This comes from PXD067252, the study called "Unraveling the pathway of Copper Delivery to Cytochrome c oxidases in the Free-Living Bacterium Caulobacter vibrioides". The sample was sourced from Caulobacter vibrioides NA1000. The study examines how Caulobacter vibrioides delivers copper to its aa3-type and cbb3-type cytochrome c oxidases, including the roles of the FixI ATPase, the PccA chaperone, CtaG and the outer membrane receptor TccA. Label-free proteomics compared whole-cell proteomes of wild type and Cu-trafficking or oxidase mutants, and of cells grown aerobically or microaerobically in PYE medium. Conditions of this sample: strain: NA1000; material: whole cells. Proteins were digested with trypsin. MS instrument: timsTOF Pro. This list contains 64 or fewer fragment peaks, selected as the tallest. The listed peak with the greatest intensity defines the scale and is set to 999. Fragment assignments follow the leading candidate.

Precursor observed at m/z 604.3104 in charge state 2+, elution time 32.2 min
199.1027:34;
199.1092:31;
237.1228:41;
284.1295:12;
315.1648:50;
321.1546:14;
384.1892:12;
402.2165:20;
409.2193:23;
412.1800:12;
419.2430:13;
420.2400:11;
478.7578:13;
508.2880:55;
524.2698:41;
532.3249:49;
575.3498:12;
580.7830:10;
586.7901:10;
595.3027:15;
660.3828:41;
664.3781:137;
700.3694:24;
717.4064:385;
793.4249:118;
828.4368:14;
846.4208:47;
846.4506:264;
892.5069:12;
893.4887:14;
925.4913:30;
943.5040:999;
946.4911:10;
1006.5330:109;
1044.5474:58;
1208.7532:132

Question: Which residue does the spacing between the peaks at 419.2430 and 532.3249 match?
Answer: A gap of 113.0819 fits leucine or isoleucine (L/I), residue mass 113.0841.

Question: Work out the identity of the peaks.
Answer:
- y3, 419.2430
- y4, 532.3249
- y6, 660.3828
- y7, 717.4064
- y8, 846.4506
- y9, 943.5040
- y10, 1044.5474
- y3-NH3, 402.2165
- y8-H2O, 828.4368
- y9-H2O, 925.4913
- a2, 237.1228
- precursor-H2O++, 595.3027
- int TP, 199.1092
- int PEGGA, 412.1800

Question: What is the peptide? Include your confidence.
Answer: YTPEGGAIMLR
Probability correct: 99%
Further peaks fit a co-eluting peptide: TVNVEGVVAYR (2+), giving b3 315.1648, y3 409.2193, y4 508.2880, y6 664.3781, y9 1006.5330